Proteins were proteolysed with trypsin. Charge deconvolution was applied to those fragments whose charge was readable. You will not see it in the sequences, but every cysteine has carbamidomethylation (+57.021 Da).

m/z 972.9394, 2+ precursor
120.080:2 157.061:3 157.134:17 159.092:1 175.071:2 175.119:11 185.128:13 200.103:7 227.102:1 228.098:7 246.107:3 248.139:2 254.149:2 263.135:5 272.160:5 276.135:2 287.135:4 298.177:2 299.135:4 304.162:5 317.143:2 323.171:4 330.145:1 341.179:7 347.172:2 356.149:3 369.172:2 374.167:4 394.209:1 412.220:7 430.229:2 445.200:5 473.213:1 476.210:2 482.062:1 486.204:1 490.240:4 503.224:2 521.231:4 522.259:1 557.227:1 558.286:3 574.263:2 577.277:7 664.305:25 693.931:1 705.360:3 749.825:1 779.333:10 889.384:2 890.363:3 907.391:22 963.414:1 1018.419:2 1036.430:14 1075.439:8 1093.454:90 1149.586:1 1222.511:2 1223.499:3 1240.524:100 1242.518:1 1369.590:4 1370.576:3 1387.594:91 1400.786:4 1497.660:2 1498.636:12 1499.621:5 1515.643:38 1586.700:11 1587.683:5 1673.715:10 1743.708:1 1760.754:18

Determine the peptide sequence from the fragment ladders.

From precursor m/z 972.9394 and charge 2+, the neutral mass comes to 1943.864 Da.

y series, C-terminal end first, starting from the mass of water plus a proton (19.018):
y1 175.119: +156.101 = R
y2 304.162: +129.043 = E
y3 490.240: +186.078 = W
y4 577.277: +87.037 = S
y5 664.305: +87.028 = S
y6 779.333: +115.028 = D
y7 907.391: +128.058 = Q
y8 1036.430: +129.039 = E
y9 1093.454: +57.024 = G
y10 1240.524: +147.070 = F
y11 1387.594: +147.070 = F
y12 1515.643: +128.049 = Q
y14 1673.715: +158.072 = tentatively A + S, or G + T, order unknown
y15 1760.754: +87.039 = S
Delta (MH+ - last y): 184.12 = tentatively A + L/I, order unknown

b series, read from the N-terminus, beginning at a proton (1.007):
b2 185.128: +184.121 = tentatively A + L/I, order unknown
b3 272.160: +87.032 = S
b5 430.229: +158.069 = tentatively A + S, or G + T, order unknown
b6 558.286: +128.057 = Q
b7 705.360: +147.074 = F

These steps get as far as {184.121}S{158.069}QFFGEQDSSWER, leaving the gaps open.

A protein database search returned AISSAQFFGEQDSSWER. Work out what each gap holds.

The gap of 184.121 is AI, calculated 184.121.
The gap of 158.069 is SA, calculated 158.069.
Whole peptide: calculated 1943.865 Da, measured 1943.864.

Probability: 99%
What each peak is:
y1 +R	175.119
y2 +E	304.162
y3 +W	490.240
y4 +S	577.277
y5 +S	664.305
y6 +D	779.333
y7 +Q	907.391
y8 +E	1036.430
y9 +G	1093.454
y10 +F	1240.524
y11 +F	1387.594
y12 +Q	1515.643
y13 +A	1586.700
y14 +S	1673.715
y15 +S	1760.754
b2 +AI	185.128
b3 +S	272.160
b5 +SA	430.229
b6 +Q	558.286
b7 +F	705.360
y2-NH3	287.135
y3-NH3	473.213
y7-H2O	889.384
y7-NH3	890.363
y8-H2O	1018.419
y9-H2O	1075.439
y10-H2O	1222.511
y10-NH3	1223.499
y11-H2O	1369.590
y11-NH3	1370.576
y12-NH3	1498.636
y15-NH3	1743.708
b3-H2O	254.149
b4-H2O	341.179
b5-H2O	412.220
a2	157.134
internal SS-H2O	157.061
internal SS	175.071
internal AQ	200.103
internal SSA-H2O	228.098
internal SSA	246.107
internal QF-CO	248.139
internal QF	276.135
internal AQF	347.172
internal SSAQ	374.167
imm(F)	120.080
imm(W)	159.092